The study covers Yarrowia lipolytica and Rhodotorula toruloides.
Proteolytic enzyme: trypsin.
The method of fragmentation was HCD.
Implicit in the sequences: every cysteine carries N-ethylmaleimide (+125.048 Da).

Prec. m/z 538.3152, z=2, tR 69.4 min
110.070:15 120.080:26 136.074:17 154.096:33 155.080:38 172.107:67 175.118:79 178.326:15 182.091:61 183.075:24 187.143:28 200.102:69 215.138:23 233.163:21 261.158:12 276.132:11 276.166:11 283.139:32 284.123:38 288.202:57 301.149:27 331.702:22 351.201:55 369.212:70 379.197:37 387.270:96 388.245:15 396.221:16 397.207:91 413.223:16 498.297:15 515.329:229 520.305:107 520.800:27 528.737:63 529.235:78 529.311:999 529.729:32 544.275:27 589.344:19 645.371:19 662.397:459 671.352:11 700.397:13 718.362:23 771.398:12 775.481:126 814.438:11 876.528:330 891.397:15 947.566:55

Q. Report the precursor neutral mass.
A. Neutral mass: 1074.616 Da; formula: (m/z − 1.00728) × 2.

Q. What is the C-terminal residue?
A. R, that is, arginine.

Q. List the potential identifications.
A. QATLFQVLR, 99%

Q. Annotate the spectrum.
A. 175.118 y1, 288.202 y2, 387.270 y3, 515.329 y4, 662.397 y5, 331.702 y5^2, 775.481 y6, 388.245 y6^2, 876.528 y7, 947.566 y8, 200.102 b2, 301.149 b3, 498.297 y4-NH3, 645.371 y5-NH3, 182.091 b2-H2O, 183.075 b2-NH3, 283.139 b3-H2O, 284.123 b3-NH3, 396.221 b4-H2O, 397.207 b4-NH3, 544.275 b5-NH3, 671.352 b6-H2O, 771.398 b7-NH3, 172.107 a2, 529.311 p-H2O^2, 187.143 TL-CO internal, 215.138 TL internal, 233.163 LF-CO internal, 261.158 LF internal, 276.132 FQ internal, 120.080 imm(F)

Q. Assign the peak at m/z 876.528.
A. m/z 876.528 is assigned as y7, that is, the last 7 residues (TLFQVLR), charge 1+.

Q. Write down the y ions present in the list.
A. y1, y2, y3, y4, y5, y6, y7 and y8.